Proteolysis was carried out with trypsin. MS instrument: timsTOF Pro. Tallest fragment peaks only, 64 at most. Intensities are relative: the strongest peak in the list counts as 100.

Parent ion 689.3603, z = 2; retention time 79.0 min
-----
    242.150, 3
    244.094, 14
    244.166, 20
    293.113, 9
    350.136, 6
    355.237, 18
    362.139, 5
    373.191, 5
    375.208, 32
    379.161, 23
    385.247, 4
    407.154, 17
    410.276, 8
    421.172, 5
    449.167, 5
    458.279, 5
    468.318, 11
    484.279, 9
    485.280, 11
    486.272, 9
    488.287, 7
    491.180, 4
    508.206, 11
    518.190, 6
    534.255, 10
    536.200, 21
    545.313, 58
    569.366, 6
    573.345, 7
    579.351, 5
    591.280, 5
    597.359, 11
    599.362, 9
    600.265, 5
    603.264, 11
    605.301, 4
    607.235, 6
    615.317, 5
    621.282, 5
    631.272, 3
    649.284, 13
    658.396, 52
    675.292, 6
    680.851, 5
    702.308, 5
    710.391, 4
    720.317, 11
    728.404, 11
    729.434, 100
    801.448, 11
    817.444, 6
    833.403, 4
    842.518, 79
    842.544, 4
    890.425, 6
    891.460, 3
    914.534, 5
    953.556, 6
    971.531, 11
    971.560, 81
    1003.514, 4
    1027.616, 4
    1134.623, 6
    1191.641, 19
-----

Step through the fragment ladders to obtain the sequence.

For precursor m/z 689.3603 and charge 2+: neutral mass 1376.706 Da.

y ladder, starting at 19.018 for water plus a proton, read from the C-terminus:
y2 244.166: +225.148 = a gap that fits K + P (order open)
y3 375.208: +131.042 = M
y4 488.287: +113.079 = L/I
y5 545.313: +57.026 = G
y6 658.396: +113.083 = L/I
y7 729.434: +71.038 = A
y8 842.518: +113.084 = L/I
y9 971.560: +129.042 = E
y10 1134.623: +163.063 = Y
y11 1191.641: +57.018 = G
Last y -> MH+ (whole peptide): 186.07 = a gap that fits W, or A + D, or E + G (order open)

b series (read from the N-terminus; start 1.007, a proton):
b? 244.094: +243.087 = a gap that fits D + Q, or E + N, or G + W (order open)
b? 407.154: +163.060 = Y
b? 536.200: +129.046 = E
b? 649.284: +113.084 = L/I
b? 720.317: +71.033 = A
b? 833.403: +113.086 = L/I
b? 890.425: +57.022 = G
b? 1003.514: +113.089 = L/I
Gap from the last b ion to MH+ - H2O: 356.19 = an unresolved gap

Reading, N- to C-terminus: <186.07>GYELALGLM<225.148> (unresolved stretches are given as masses). L = Leu or Ile.

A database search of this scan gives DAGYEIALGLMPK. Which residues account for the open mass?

186.07 Da is DA, whose residues add up to 186.064.
225.148 Da is PK, whose residues add up to 225.148.
Total: 1376.701 Da calculated, 1376.706 Da from the precursor.

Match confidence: 99%
Ion assignments: 729.434 (y7); 971.560 (y9); 842.518 (y8); 545.313 (y5); 658.396 (y6); 375.208 (y3); 379.161 (a4); 536.200 (b5); 244.166 (y2); 1191.641 (y11); 355.237 (IALG internal); 407.154 (b4); 244.094 (b3); 649.284 (b6); 720.317 (b7); 508.206 (a5); 293.113 (YE internal); 488.287 (y4); 953.556 (y9-H2O); 518.190 (b5-H2O); 890.425 (b9); 1134.623 (y10); 350.136 (GYE internal); 421.172 (AGYE internal); 680.851 (prec-NH3 2+); 702.308 (b7-H2O); 1003.514 (b10); 833.403 (b8); 631.272 (b6-H2O); 242.150 (ALG internal)